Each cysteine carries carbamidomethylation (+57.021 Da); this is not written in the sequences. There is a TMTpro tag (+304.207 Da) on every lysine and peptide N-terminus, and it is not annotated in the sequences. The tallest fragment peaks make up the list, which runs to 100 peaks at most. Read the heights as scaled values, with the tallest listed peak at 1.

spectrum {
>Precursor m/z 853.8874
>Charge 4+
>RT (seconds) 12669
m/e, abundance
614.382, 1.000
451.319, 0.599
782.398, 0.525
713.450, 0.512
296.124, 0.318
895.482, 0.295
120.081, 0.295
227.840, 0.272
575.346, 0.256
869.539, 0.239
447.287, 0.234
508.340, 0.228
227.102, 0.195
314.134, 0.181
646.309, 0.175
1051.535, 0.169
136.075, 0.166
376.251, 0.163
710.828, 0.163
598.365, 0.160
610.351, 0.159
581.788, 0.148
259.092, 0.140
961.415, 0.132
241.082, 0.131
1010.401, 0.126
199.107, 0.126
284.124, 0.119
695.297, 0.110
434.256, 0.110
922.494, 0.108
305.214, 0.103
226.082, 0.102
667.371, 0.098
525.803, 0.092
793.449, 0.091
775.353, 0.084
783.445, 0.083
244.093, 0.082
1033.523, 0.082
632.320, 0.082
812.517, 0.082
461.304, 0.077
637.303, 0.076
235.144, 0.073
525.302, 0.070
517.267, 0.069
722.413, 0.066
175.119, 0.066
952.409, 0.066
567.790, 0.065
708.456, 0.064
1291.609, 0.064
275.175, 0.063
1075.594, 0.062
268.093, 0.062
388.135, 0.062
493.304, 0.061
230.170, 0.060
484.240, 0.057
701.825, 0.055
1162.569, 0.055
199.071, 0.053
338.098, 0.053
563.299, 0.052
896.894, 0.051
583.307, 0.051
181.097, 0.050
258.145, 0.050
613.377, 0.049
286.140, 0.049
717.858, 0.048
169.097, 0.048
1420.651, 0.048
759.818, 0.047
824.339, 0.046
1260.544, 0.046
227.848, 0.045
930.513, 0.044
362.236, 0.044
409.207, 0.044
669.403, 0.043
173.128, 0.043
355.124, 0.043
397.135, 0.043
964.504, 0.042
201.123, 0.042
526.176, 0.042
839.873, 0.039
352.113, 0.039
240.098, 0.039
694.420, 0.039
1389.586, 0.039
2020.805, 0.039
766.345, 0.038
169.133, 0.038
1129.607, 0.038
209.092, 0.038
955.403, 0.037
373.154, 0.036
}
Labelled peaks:
* 451.319 = y1 +K
* 614.382 = y2 +Y
* 713.450 = y3 +V
* 812.517 = y4 +V
* 869.539 = y5 +G
* 376.251 = b1 +A
* 447.287 = b2 +A
* 610.351 = b3 +Y
* 667.371 = b4 +G
* 782.398 = b5 +D
* 895.482 = b6 +L
* 964.504 = b7-H3PO4
* 1260.544 = b9-H3PO4
* 1389.586 = b10-H3PO4
* 258.145 = SLG internal
* 286.140 = GDL internal
* 296.124 = PES-H2O internal
* 314.134 = PES internal
* 388.135 = EEE internal
* 484.240 = PESLG internal
* 583.307 = PESLGV internal
* 136.075 = imm. Y
* 305.214 = whole tag
ID: AAYGDLS(ph)S(ph)EEEEENEPESLGVVYK
Reliability: 0.99
Next best: none found
PTMs: phosphorylation on S7 and phosphorylation on S8 | Theoretical neutral mass: 3411.5181 Da | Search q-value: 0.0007 | Protein: E3 ubiquitin-protein ligase RNF113A (RNF113A, O15541) | Residues the ladder does not order: S7-L19

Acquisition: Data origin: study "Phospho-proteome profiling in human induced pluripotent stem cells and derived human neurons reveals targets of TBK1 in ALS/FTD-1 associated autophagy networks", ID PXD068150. The sample was obtained from Homo sapiens. Sample details: method: TMTpro 18-plex, Orbitrap HCD MS2. Digestion of the proteins employed trypsin. Method used for fragmentation: HCD.